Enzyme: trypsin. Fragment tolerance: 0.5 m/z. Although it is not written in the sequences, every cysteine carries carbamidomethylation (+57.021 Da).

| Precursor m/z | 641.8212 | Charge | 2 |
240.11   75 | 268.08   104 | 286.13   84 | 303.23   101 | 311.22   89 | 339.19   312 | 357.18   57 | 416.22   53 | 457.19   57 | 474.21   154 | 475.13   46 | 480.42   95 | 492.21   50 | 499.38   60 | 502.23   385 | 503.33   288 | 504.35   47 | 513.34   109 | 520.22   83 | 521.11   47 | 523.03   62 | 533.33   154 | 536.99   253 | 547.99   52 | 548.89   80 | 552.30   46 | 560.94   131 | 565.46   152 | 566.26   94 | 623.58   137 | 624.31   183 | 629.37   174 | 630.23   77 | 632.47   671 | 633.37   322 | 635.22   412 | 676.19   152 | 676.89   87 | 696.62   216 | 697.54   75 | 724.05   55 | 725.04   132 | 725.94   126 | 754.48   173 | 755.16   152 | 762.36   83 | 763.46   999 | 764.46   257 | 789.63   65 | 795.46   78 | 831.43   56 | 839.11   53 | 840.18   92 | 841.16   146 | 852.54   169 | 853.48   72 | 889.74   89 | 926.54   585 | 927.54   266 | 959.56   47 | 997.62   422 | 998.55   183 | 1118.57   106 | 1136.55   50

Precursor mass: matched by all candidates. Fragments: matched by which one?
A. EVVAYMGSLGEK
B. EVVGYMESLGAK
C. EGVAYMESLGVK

C. The counts of b and y ions that match are 2 for A, 3 for B and 13 for C.

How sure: near certain, 99%
Interpreted peaks: y3 303.23, y4 416.22, y6 632.47, y7 763.46, y8 926.54, y9 997.62, y9^2+ 499.38, y10^2+ 548.89, b3 286.13, b4 357.18, b5 520.22, b11 1136.55, b4-18 339.19, b5-18 502.23, b7-18 762.36, b11-18 1118.57, a5 492.21, y7 13C 764.46, y8 13C 927.54, y9 13C 998.55